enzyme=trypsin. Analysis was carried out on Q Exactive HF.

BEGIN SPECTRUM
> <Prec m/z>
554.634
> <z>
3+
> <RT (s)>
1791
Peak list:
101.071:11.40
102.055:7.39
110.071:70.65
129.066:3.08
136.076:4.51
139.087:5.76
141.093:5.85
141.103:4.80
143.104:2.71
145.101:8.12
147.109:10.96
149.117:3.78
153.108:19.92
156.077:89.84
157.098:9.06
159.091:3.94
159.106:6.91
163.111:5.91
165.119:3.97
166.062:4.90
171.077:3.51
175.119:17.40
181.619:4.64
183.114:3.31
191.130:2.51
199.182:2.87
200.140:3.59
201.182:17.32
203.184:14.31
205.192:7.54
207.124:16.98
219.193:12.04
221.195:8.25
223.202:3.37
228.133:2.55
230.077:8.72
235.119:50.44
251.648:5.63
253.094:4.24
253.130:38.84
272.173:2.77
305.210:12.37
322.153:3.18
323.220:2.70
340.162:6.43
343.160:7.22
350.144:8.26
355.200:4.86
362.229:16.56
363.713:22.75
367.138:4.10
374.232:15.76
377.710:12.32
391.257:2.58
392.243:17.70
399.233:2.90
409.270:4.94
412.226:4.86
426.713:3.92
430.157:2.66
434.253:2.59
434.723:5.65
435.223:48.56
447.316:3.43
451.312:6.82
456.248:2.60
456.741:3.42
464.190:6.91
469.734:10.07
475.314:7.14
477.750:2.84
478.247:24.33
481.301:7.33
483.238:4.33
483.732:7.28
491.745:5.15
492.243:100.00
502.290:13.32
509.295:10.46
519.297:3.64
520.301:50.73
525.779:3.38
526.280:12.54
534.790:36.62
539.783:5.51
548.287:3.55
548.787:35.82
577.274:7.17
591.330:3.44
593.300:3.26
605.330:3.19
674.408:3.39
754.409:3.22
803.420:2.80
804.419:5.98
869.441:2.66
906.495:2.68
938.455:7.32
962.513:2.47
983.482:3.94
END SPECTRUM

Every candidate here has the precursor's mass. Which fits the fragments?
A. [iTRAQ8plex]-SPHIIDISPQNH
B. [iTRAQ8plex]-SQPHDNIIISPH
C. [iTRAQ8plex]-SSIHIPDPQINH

The answer is B.

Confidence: 99%
Annotation: 101.071 (Q immonium), 110.071 (H immonium), 156.077 (y1), 200.140 (int NI-CO), 228.133 (int NI), 230.077 (int DN), 235.119 (y2-H2O), 253.094 (int HD), 253.130 (y2), 305.210 (whole tag), 322.153 (y3-H2O), 340.162 (y3), 343.160 (int DNI), 350.144 (int PHD), 377.710 (b4++), 392.243 (b1), 426.713 (b5-NH3++), 435.223 (b5++), 464.190 (int PHDN), 483.238 (b6-H2O++), 483.732 (b6-NH3++), 492.243 (b6++), 502.290 (b2-H2O), 520.301 (b2), 539.783 (b7-H2O++), 548.787 (b7++), 577.274 (int PHDNI), 605.330 (b8++), 754.409 (b4), 869.441 (b5), 983.482 (b6)